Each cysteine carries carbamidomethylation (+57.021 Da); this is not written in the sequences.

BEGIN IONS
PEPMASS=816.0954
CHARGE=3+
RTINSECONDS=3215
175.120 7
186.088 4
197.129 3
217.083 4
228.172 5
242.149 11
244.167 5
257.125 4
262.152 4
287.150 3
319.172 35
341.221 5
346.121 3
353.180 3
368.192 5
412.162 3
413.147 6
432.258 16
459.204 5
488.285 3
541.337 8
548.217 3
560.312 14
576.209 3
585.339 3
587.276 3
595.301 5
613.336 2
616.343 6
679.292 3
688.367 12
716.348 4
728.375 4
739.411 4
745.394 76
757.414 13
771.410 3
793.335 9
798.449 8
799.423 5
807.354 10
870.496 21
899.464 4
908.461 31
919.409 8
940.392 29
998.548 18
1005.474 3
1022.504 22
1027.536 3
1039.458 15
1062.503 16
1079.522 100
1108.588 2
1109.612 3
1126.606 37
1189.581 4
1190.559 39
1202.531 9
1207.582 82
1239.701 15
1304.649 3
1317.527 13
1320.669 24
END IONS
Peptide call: VKALESELQQIQGNYGQQIGSR, confident, 99%
PTMs: none
Monoisotopic mass: 2445.2612 Da
Matched intensity: 77%
Backbone bonds with an ion: 17 of 21
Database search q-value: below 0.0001
Source protein: Cytoskeleton assembly control protein SLA2 (SMACR_05400, A0A8S8ZMF4)
Protein positions: 409-430
Organism: Sordaria macrospora
Peak labels: 175.120 [y1], 186.088 [internal-QG], 217.083 [internal-ES], 228.172 [b2], 242.149 [internal-LQ], 257.125 [internal-QQ], 262.152 [y2], 319.172 [y3], 432.258 [y4], 541.337 [b5], 560.312 [y5], 688.367 [y6], 716.348 [y13-17^2], 728.375 [y7-17], 739.411 [b7-18], 745.394 [y7], 757.414 [b7], 870.496 [b8], 908.461 [y8], 998.548 [b9], 1005.474 [y9-17], 1022.504 [y9], 1062.503 [y10-17], 1079.522 [y10], 1108.588 [b10-18], 1126.606 [b10], 1189.581 [y11-18], 1190.559 [y11-17], 1207.582 [y11], 1239.701 [b11], 1320.669 [y12]

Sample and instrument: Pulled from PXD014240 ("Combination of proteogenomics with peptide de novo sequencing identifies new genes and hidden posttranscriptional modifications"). The sample analysed here came from Sordaria macrospora. Conditions of this sample: strain: R19027 (wild type); genotype: wild type; genome: PRJNA391581; material: mycelium; time: 7 days; medium: BMM liquid medium; method: trypsin digestion, pH 8. Digestion of the proteins employed trypsin.